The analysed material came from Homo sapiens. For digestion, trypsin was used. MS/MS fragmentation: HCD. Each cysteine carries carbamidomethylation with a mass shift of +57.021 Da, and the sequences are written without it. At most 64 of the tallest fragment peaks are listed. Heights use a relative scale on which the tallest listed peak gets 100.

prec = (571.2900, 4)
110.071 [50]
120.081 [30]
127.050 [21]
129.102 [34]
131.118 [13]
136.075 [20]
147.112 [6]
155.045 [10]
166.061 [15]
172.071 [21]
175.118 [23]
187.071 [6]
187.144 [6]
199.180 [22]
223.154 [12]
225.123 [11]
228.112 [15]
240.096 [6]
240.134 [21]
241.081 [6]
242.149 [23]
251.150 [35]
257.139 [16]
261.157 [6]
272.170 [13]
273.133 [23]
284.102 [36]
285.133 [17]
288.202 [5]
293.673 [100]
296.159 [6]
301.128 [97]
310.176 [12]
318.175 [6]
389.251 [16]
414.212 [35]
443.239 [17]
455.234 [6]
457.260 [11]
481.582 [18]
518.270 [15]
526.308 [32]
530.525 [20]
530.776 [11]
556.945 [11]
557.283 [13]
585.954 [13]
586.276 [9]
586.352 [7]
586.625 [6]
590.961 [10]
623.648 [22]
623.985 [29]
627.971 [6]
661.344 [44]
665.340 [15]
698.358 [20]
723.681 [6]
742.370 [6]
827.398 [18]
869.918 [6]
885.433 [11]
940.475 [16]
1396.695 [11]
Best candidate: YHLLSPEDREELVDGTRPR (very strong)
Mods: none; Chemical formula: C98H156N30O33; Source protein: Kelch-like protein 7 (KLHL7, Q8IXQ5); Organism: Homo sapiens; Residues whose order the peaks leave open: P6-E7, R9-E11, L12-D14, G15-R17
Peak assignments:
110.071 [50] <imm H>
120.081 [30] <none>
127.050 [21] <none>
129.102 [34] <none>
131.118 [13] <none>
136.075 [20] <imm Y>
147.112 [6] <none>
155.045 [10] <none>
166.061 [15] <none>
172.071 [21] <none>
175.118 [23] <y1>
187.071 [6] <none>
187.144 [6] <none>
199.180 [22] <none>
223.154 [12] <internal HL-CO>
225.123 [11] <none>
228.112 [15] <none>
240.096 [6] <none>
240.134 [21] <none>
241.081 [6] <none>
242.149 [23] <none>
251.150 [35] <internal HL>
257.139 [16] <none>
261.157 [6] <none>
272.170 [13] <y2>
273.133 [23] <a2>
284.102 [36] <none>
285.133 [17] <none>
288.202 [5] <none>
293.673 [100] <y5 2+>
296.159 [6] <none>
301.128 [97] <b2>
310.176 [12] <none>
318.175 [6] <none>
389.251 [16] <none>
414.212 [35] <b3>
443.239 [17] <y11 3+>
455.234 [6] <none>
457.260 [11] <y8 2+>
481.582 [18] <y12 3+>
518.270 [15] <none>
526.308 [32] <none>
530.525 [20] <y18 4+>
530.776 [11] <y18 4+ isotope>
556.945 [11] <y14 3+>
557.283 [13] <y14 3+ isotope>
585.954 [13] <y15 3+>
586.276 [9] <none>
586.352 [7] <none>
586.625 [6] <none>
590.961 [10] <none>
623.648 [22] <y16 3+>
623.985 [29] <y16 3+ isotope>
627.971 [6] <none>
661.344 [44] <y17 3+>
665.340 [15] <none>
698.358 [20] <none>
723.681 [6] <none>
742.370 [6] <none>
827.398 [18] <none>
869.918 [6] <y15-NH3 2+>
885.433 [11] <none>
940.475 [16] <none>
1396.695 [11] <none>